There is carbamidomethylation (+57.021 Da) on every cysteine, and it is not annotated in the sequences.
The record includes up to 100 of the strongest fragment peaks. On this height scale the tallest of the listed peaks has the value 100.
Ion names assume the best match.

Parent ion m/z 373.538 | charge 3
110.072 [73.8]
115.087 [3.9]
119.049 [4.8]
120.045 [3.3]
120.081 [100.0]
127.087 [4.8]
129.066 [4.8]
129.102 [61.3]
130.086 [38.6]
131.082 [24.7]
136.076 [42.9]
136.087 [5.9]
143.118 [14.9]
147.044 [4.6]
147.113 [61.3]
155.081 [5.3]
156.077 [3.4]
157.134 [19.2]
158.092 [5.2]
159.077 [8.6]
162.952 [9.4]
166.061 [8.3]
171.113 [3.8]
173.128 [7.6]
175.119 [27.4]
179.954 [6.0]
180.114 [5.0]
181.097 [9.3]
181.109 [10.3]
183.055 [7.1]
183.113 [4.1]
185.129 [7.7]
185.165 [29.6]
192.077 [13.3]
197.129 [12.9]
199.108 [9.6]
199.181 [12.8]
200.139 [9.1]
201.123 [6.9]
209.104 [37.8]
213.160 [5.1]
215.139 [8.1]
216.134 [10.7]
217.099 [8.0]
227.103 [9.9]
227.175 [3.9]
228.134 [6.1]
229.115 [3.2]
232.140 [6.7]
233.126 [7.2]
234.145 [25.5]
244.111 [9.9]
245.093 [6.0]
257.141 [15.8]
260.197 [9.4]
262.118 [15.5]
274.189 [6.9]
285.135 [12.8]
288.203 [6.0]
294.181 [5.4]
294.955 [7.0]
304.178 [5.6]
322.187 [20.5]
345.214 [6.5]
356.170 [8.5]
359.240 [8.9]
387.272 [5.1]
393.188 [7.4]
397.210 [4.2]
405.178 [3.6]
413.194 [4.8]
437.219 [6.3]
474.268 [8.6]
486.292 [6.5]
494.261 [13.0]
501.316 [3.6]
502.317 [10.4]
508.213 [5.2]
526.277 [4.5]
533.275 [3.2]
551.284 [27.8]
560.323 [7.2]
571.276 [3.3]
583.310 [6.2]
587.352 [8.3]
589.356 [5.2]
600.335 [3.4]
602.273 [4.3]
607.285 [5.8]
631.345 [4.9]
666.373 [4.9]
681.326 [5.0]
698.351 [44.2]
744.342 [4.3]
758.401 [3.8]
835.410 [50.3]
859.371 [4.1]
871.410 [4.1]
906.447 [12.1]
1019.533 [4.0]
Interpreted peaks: {"imm. H": 110.072, "imm. F": 120.081, "internal GP-28": 127.087, "y1-18": 129.102, "y1-17": 130.086, "imm. Y": 136.076, "y1": 147.113, "internal GP": 155.081, "internal LA-28": 157.134, "internal AH-28": 181.109, "internal LA": 185.129, "a2": 185.165, "y3^2": 199.108, "internal AH": 209.104, "b2": 213.160, "y2-18": 216.134, "y2": 234.145, "internal HF-28": 257.141, "internal HF": 285.135, "internal LAH": 322.187, "internal AHF": 356.170, "y3": 397.210, "internal GPYS": 405.178, "internal AHFG": 413.194, "y4": 494.261, "y5-18": 533.275, "y5": 551.284, "y6-17": 681.326, "y6": 698.351, "y7": 835.410, "y8": 906.447, "y9": 1019.533}
Proposed sequence: VLAHFGPYSK [almost certain]
Modifications: none | Cleavages seen: 9 of 9 | Order not fixed by the main ion series: none

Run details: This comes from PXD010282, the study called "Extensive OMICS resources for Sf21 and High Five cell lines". The study's record names Spodoptera frugiperda and Trichoplusia ni. Sample conditions: strain: Sf21; material: cells; extract: tryptic peptides, high pH reversed-phase prefractionated; method: MaxQuant Andromeda peak list, HCD FTMS. Digest: trypsin. Charge deconvolution was applied to those fragments whose charge was readable.